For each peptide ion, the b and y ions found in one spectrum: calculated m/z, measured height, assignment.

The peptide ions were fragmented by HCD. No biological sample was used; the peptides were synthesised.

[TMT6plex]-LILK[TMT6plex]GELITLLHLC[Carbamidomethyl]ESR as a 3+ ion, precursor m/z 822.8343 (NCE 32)
	175.119 : 36 (y1)
	262.151 : 37 (y2)
	343.254 : 76 (b1)
	391.194 : 6 (y3)
	401.187 : 13 (y6²⁺)
	456.338 : 41 (b2)
	457.729 : 5 (y7²⁺)
	463.844 : 20 (b4²⁺)
	492.355 : 8 (b5²⁺)
	551.224 : 19 (y4)
	556.876 : 100 (b6²⁺)
	569.422 : 18 (b3)
	613.418 : 72 (b7²⁺)
	664.308 : 28 (y5)
	669.960 : 71 (b8²⁺)
	720.484 : 66 (b9²⁺)
	777.026 : 48 (b10²⁺)
	801.367 : 50 (y6)
	833.568 : 55 (b11²⁺)
	902.097 : 15 (b12²⁺)
	914.451 : 43 (y7)
	949.540 : 17 (y14²⁺)
	958.639 : 7 (b13²⁺)
	1006.082 : 26 (y15²⁺)
	1027.535 : 30 (y8)
	1062.624 : 42 (y16²⁺)
	1103.176 : 17 (b15²⁺)
	1128.583 : 61 (y9)
	1146.692 : 20 (b16²⁺)
	1241.667 : 28 (y10)
	1354.751 : 25 (y11)
	1439.960 : 9 (b9)
	1540.815 : 22 (y13)

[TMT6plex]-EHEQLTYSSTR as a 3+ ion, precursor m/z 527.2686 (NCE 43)
	175.119 : 29 (y1)
	248.639 : 45 (b2²⁺)
	276.167 : 6 (y2)
	313.161 : 52 (b3²⁺)
	359.213 : 79 (b1)
	363.199 : 38 (y3)
	377.190 : 91 (b4²⁺)
	433.732 : 5 (b5²⁺)
	450.231 : 51 (y4)
	496.272 : 100 (b2)
	613.294 : 49 (y5)
	625.314 : 64 (b3)
	714.342 : 53 (y6)
	753.373 : 15 (b4)
	827.426 : 21 (y7)
	955.484 : 4 (y8)
	1084.527 : 1 (y9)

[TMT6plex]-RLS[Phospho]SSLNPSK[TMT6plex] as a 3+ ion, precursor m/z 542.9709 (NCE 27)
	193.639 : 1 (b1²⁺)
	280.684 : 12 (y3²⁺)
	333.681 : 6 (b3²⁺)
	337.705 : 4 (y4²⁺)
	376.276 : 6 (y1)
	377.197 : 2 (b4²⁺)
	420.713 : 7 (b5²⁺)
	463.308 : 4 (y2)
	477.255 : 7 (b6²⁺)
	534.276 : 100 (b7²⁺)
	560.361 : 64 (y3)
	582.802 : 2 (b8²⁺)
	674.403 : 18 (y4)
	787.488 : 4 (y5)
	874.520 : 2 (y6)
	961.552 : 2 (y7)
	1067.545 : 1 (b7)

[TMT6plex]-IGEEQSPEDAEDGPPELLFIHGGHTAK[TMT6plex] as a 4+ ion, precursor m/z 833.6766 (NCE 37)
	343.213 : 2 (y4²⁺)
	343.254 : 16 (b1)
	376.276 : 21 (y1)
	400.235 : 4 (y6²⁺)
	400.276 : 6 (b2)
	447.313 : 21 (y2)
	468.764 : 26 (y7²⁺)
	525.306 : 8 (y8²⁺)
	529.318 : 32 (b3)
	548.361 : 25 (y3)
	550.317 : 11 (y13³⁺)
	582.668 : 17 (y14³⁺)
	655.383 : 14 (y10²⁺)
	658.361 : 43 (b4)
	685.419 : 14 (y4)
	711.925 : 13 (y11²⁺)
	742.441 : 18 (y5)
	776.446 : 6 (y12²⁺)
	786.419 : 65 (b5)
	799.462 : 53 (y6)
	820.418 : 1 (y21³⁺)
	824.972 : 30 (y13²⁺)
	873.452 : 100 (b6)
	902.009 : 21 (y15²⁺)
	936.521 : 53 (y7)
	959.523 : 10 (y16²⁺)
	970.504 : 1 (b7)
	1024.044 : 4 (y17²⁺)
	1049.605 : 17 (y8)
	1059.563 : 4 (y18²⁺)
	1099.547 : 9 (b8)
	1117.076 : 2 (y19²⁺)
	1196.674 : 14 (y9)
	1214.574 : 15 (b9)
	1285.611 : 4 (b10)
	1309.758 : 6 (y10)
	1414.654 : 2 (b11)
	1422.842 : 2 (y11)
	1529.680 : 4 (b12)
	1586.702 : 5 (b13)
	1648.937 : 3 (y13)

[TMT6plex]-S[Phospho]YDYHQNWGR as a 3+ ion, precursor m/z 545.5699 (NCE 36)
	175.119 : 71 (y1)
	232.140 : 25 (y2)
	397.169 : 15 (b1)
	399.194 : 42 (y6²⁺)
	418.220 : 32 (y3)
	480.725 : 13 (y7²⁺)
	532.263 : 70 (y4)
	660.321 : 100 (y5)
	675.259 : 39 (b3)
	797.380 : 17 (y6)
	838.322 : 15 (b4)

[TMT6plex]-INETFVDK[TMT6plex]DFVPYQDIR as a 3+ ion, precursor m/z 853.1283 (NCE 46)
	175.119 : 56 (y1)
	288.203 : 100 (y2)
	343.254 : 19 (b1)
	403.230 : 2 (y3)
	457.297 : 14 (b2)
	531.289 : 2 (y4)
	586.340 : 15 (b3)
	687.387 : 18 (b4)
	694.352 : 1 (y5)
	703.408 : 1 (b8²⁺)
	760.922 : 15 (b9²⁺)
	791.405 : 12 (y6)
	834.456 : 16 (b5)
	890.473 : 2 (y7)
	933.524 : 4 (b6)
	1037.542 : 9 (y8)
	1048.551 : 7 (b7)
	1152.568 : 1 (y9)